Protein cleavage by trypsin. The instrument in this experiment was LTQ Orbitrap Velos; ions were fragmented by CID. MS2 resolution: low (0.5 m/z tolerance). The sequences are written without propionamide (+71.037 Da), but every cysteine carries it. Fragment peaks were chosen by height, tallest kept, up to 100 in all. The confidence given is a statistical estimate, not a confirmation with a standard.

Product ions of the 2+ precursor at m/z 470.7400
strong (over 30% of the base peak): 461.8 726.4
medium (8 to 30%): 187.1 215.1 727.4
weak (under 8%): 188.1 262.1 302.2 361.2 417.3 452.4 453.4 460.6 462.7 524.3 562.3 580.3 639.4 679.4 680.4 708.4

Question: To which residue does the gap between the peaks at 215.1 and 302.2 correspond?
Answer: The gap amounts to 87.1; the matching residue is serine (S) at residue mass 87.0.

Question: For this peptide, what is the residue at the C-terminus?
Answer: Arginine, i.e. R.

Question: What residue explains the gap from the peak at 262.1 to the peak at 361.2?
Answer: The gap amounts to 99.1; the matching residue is valine (V) at residue mass 99.1.

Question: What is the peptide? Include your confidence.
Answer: TLSDYVSR
Reliability: 99%

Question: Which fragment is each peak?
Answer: a2+ at 187.1 | b2+ at 215.1 | y2+ at 262.1 | b3+ at 302.2 | y3+ at 361.2 | parent-H2O++ at 461.8 | y4+ at 524.3 | b5-H2O+ at 562.3 | y5+ at 639.4 | b6+ at 679.4 | y6+ at 726.4 | y6+ isotope at 727.4

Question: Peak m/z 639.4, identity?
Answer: The m/z 639.4 peak is y5+, meaning the last 5 residues (DYVSR), charge 1+.

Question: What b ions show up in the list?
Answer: b2, b3 and b6.

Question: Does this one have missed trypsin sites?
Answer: The peptide contains none.

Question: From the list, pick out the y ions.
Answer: y2, y3, y4, y5 and y6.